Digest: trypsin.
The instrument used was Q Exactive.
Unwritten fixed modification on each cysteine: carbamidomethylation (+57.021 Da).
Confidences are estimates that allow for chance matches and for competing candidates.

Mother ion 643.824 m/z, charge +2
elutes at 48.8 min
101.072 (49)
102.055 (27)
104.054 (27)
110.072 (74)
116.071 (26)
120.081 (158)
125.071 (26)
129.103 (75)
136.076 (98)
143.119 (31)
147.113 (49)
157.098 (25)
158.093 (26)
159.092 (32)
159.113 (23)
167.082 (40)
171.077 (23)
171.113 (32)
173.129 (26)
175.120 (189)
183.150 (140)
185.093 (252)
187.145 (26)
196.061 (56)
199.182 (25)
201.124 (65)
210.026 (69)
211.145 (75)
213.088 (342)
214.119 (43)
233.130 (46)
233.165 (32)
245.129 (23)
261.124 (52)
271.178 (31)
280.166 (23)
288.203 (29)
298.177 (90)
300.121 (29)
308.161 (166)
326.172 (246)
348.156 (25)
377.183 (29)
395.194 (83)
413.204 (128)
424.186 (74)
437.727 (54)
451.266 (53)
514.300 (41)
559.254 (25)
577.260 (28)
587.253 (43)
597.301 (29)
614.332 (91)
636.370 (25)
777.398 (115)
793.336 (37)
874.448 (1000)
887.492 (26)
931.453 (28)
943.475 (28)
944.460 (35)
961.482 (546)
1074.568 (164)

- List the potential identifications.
  DPLSPYYYIR, 99%

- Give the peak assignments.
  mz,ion
874.448,y6
961.482,y7
213.088,b2
185.093,a2
326.172,b3
175.120,y1
308.161,b3-H2O
1074.568,y8
183.150,PL-CO internal
413.204,b4
777.398,y5
136.076,immonium Y
614.332,y4
298.177,a3
395.194,b4-H2O
211.145,PL internal
424.186,PYY internal
201.124,LS internal
437.727,y6^2
451.266,y3
261.124,PY internal
233.130,PY-CO internal
587.253,PYYY internal
944.460,y7-NH3
271.178,y2-NH3
288.203,y2
597.301,y4-NH3
943.475,y7-H2O
173.129,LS-CO internal
158.093,y1-NH3
348.156,SPY internal

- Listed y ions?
  y1, y2, y3, y4, y5, y6, y7 and y8.

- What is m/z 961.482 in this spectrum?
  At m/z 961.482: y7, corresponding to the last 7 residues (SPYYYIR), charge 1+.

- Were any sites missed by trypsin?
  No missed cleavages.